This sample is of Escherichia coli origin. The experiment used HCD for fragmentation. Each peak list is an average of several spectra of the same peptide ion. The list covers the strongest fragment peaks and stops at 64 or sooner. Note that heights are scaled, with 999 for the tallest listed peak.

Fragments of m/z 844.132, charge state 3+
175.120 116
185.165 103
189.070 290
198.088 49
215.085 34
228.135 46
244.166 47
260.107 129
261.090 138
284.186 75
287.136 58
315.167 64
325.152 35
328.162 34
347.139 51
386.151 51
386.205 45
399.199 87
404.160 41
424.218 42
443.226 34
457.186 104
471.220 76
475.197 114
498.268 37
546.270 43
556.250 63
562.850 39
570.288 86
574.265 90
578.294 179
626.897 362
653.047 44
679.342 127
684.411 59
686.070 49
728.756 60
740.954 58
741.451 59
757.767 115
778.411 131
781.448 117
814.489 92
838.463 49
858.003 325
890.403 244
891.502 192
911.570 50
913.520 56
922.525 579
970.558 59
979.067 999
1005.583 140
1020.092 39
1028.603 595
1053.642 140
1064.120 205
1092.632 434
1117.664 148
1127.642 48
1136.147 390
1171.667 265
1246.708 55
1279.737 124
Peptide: GMASGAVIESFLDKGRGPVATVLVR
Certainty: confident
Modifications: none
Calculated mass: 2529.3737 Da
Backbone bonds with an ion: 15 of 24
From protein: Translation initiation factor IF-2 (infB, P0A705)
Taxon: Escherichia coli
Ions assigned: 175.120 y1+; 911.570 y9+; 562.850 y11++; 626.897 y12++; 684.411 y13++; 740.954 y14++; 814.489 y15++; 858.003 y16++; 922.525 y17++; 979.067 y18++; 1028.603 y19++; 1064.120 y20++; 1092.632 y21++; 1136.147 y22++; 757.767 y22+++; 1171.667 y23++; 781.448 y23+++; 189.070 b2+; 260.107 b3+; 347.139 b4+; 404.160 b5+; 475.197 b6+; 574.265 b7+; 913.520 y17-H2O++; 970.558 y18-NH3++; 1020.092 y19-NH3++; 1127.642 y22-NH3++; 386.151 b5-H2O+; 457.186 b6-H2O+; 546.270 a7+; 838.463 p-NH3+++; 228.135 internal-GAV; 287.136 internal-ASGA; 315.167 internal-SGAV; 741.451 y14++ iso1